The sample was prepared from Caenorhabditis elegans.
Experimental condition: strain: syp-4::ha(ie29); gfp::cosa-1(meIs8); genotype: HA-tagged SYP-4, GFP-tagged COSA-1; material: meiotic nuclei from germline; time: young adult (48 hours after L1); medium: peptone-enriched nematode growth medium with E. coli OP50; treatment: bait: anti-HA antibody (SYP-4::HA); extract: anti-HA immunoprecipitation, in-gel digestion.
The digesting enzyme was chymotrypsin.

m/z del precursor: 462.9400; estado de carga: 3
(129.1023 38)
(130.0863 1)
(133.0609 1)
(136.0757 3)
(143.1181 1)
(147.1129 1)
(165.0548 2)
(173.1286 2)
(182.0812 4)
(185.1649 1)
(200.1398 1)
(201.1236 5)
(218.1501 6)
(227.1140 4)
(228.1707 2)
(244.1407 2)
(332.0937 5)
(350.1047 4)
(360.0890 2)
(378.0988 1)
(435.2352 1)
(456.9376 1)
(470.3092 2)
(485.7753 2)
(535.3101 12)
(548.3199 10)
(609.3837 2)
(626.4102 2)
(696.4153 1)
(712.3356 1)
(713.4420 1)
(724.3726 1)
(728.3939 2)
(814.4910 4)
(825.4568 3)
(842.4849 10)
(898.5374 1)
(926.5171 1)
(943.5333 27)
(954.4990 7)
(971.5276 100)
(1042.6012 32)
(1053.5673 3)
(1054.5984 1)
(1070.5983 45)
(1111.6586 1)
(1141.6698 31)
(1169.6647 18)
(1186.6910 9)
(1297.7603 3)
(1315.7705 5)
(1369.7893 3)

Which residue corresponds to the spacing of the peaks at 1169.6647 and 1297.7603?
The peaks are 128.0956 apart, matching lysine (K) with residue mass 128.0950.

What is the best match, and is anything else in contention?
* SRIIRSEEVVKA (99%)

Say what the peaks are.
  218.1501 y2
  244.1407 b2
  470.3092 b4
  626.4102 b5
  713.4420 b6
  842.4849 b7
  971.5276 b8
  1070.5983 b9
  1169.6647 b10
  1297.7603 b11
  200.1398 y2-H2O
  201.1236 y2-NH3
  227.1140 b2-NH3
  609.3837 b5-NH3
  696.4153 b6-NH3
  825.4568 b7-NH3
  954.4990 b8-NH3
  1053.5673 b9-NH3
  814.4910 a7
  943.5333 a8
  1042.6012 a9
  1141.6698 a10
  456.9376 precursor-H2O^3+
  228.1707 internal VK

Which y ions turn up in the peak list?
y2.

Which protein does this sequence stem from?
Large ribosomal subunit protein uL4 (rpl-4, O02056), residues 290 to 301.

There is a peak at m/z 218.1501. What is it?
The peak at m/z 218.1501 is the ion y2, which here means the last 2 residues (KA), charge 1+.

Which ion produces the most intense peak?
m/z 971.5276 is identified as b8, representing the first 8 residues (SRIIRSEE), charge 1+.